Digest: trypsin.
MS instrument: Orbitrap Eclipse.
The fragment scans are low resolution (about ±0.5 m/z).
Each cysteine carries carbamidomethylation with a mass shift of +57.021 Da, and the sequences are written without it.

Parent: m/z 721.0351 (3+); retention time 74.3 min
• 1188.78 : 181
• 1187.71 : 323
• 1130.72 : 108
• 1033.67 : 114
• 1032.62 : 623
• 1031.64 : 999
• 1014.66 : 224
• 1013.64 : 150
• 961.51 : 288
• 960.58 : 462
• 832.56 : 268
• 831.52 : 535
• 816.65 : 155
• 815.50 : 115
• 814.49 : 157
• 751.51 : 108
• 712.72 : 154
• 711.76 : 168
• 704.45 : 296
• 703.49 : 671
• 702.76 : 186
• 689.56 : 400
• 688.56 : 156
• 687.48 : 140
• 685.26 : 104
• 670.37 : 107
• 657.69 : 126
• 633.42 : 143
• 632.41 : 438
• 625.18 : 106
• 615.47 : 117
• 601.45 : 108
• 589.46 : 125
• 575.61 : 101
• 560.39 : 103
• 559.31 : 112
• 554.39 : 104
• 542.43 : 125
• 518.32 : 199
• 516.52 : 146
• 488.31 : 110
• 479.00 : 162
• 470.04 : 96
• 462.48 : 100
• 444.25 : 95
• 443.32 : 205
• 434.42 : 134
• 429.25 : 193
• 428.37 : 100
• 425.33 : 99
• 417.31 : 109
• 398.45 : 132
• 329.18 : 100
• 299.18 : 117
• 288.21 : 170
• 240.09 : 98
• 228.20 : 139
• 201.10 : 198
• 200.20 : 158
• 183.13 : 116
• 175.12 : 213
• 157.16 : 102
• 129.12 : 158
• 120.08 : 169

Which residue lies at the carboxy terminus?
Arginine (R)

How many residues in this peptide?
It contains 20 residues.

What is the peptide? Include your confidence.
QVAFLEQSAGVAEQANTELR (very strong)

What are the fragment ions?
- 1031.64: y9 or b10
- 703.49: y6
- 831.52: y7
- 960.58: y8
- 632.41: y5
- 1187.71: y11
- 704.45: y6 M+1
- 961.51: y8 M+1
- 832.56: y7 M+1
- 175.12: y1
- 518.32: y4
- 429.25: b4-17
- 1188.78: y11 M+1
- 288.21: y2
- 120.08: immonium F
- 200.20: a2
- 814.49: y7-17
- 688.56: b6
- 816.65: b7
- 516.52: b10(2+) or y9(2+)
- 633.42: y5 M+1
- 228.20: b2
- 542.43: b5-17
- 299.18: b3
- 559.31: b5
- 417.31: y3
- 1130.72: b11 or y10
- 601.45: b12(2+)
- 157.16: y1-18
- 428.37: b4-18